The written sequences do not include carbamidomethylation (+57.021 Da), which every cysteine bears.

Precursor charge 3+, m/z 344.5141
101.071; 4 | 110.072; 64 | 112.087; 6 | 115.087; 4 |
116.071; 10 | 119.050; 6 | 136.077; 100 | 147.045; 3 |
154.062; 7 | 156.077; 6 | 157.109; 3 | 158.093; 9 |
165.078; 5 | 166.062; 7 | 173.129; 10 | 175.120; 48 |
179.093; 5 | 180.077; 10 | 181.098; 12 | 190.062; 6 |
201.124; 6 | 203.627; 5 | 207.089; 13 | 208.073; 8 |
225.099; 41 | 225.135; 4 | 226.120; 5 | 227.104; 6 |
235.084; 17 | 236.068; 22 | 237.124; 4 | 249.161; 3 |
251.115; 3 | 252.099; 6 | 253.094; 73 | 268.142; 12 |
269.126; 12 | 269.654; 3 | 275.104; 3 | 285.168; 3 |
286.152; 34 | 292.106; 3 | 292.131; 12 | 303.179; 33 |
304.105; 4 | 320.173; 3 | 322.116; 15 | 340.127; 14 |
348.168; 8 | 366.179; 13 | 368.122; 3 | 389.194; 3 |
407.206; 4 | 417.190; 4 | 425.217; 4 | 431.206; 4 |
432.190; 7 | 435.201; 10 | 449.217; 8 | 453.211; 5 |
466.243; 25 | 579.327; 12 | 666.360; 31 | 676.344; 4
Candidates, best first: {"LDHSLYQR": 0.99}
Modifications: none | Mass error: +0.8 ppm | Share of listed intensity explained: 71% | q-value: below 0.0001 | Order not fixed by the main ion series: L1-H3
Assignments:
101.071; 4 Q immonium | 110.072; 64 H immonium | 112.087; 6 R-NH3 immonium | 115.087; 4 ? |
116.071; 10 ? | 119.050; 6 ? | 136.077; 100 Y immonium | 147.045; 3 ? |
154.062; 7 ? | 156.077; 6 ? | 157.109; 3 y1-H2O | 158.093; 9 y1-NH3 |
165.078; 5 ? | 166.062; 7 ? | 173.129; 10 ? | 175.120; 48 y1 |
179.093; 5 ? | 180.077; 10 ? | 181.098; 12 ? | 190.062; 6 ? |
201.124; 6 a2 | 203.627; 5 ? | 207.089; 13 internal HS-H2O | 208.073; 8 ? |
225.099; 41 internal HS | 225.135; 4 ? | 226.120; 5 ? | 227.104; 6 ? |
235.084; 17 ? | 236.068; 22 ? | 237.124; 4 ? | 249.161; 3 ? |
251.115; 3 ? | 252.099; 6 ? | 253.094; 73 internal DH | 268.142; 12 ? |
269.126; 12 ? | 269.654; 3 ? | 275.104; 3 ? | 285.168; 3 y2-H2O |
286.152; 34 y2-NH3 | 292.106; 3 ? | 292.131; 12 internal YQ | 303.179; 33 y2 |
304.105; 4 ? | 320.173; 3 ? | 322.116; 15 internal DHS-H2O | 340.127; 14 internal DHS |
348.168; 8 b3-H2O | 366.179; 13 b3 | 368.122; 3 ? | 389.194; 3 ? |
407.206; 4 ? | 417.190; 4 ? | 425.217; 4 a4 | 431.206; 4 ? |
432.190; 7 ? | 435.201; 10 b4-H2O | 449.217; 8 y3-NH3 | 453.211; 5 b4 |
466.243; 25 y3 | 579.327; 12 y4 | 666.360; 31 y5 | 676.344; 4 ?

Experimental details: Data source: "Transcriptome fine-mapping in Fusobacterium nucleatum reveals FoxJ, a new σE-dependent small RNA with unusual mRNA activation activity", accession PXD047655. The sample is from Fusobacterium nucleatum subsp. nucleatum ATCC 23726. Protein digestion was performed with trypsin. MS2 spectra: HCD, acquired on Orbitrap Fusion.